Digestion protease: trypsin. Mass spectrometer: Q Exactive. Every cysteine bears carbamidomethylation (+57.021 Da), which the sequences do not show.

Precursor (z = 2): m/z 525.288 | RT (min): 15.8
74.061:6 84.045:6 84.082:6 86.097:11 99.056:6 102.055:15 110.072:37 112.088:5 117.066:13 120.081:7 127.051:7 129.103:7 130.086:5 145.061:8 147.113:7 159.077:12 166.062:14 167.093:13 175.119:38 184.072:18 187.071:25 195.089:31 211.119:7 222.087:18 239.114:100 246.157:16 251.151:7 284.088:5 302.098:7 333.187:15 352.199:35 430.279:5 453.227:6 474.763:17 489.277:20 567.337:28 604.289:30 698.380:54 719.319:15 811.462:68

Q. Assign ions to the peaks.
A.
74.061  a1
86.097  imm L/I
110.072  imm H
112.088  imm R-NH3
175.119  y1
211.119  a2
239.114  b2
246.157  y2
251.151  int(HL)
352.199  b3
430.279  y4
453.227  int(LMHA)
474.763  y8²⁺
567.337  y5
698.380  y6
811.462  y7

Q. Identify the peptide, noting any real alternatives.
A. {"THLMHAIAR": 0.99}

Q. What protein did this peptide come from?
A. Chromosomal replication initiator protein DnaA (dnaA, A1B5X3), residues 155 to 163.